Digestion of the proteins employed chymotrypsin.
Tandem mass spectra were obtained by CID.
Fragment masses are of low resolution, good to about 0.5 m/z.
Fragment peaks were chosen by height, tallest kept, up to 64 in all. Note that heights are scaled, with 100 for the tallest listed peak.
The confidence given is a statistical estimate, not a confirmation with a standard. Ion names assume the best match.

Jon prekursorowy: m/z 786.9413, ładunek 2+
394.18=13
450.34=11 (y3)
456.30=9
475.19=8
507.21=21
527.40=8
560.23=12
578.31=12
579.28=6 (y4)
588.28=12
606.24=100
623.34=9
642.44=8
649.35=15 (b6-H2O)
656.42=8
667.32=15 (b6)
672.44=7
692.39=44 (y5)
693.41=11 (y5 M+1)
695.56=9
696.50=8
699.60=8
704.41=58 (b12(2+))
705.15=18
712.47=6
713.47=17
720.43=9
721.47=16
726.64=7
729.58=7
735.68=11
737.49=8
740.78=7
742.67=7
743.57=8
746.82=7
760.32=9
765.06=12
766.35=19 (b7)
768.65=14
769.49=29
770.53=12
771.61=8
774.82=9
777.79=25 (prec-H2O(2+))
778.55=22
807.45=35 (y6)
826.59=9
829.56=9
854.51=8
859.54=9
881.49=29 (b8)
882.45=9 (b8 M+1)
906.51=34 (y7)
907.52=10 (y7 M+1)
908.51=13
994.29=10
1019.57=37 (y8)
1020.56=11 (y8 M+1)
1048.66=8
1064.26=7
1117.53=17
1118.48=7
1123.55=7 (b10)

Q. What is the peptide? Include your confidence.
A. [-17.0265]-QLNSKLVDLERKF [secure]

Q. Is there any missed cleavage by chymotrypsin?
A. Count: 3. Location: after L2, L6 and L9.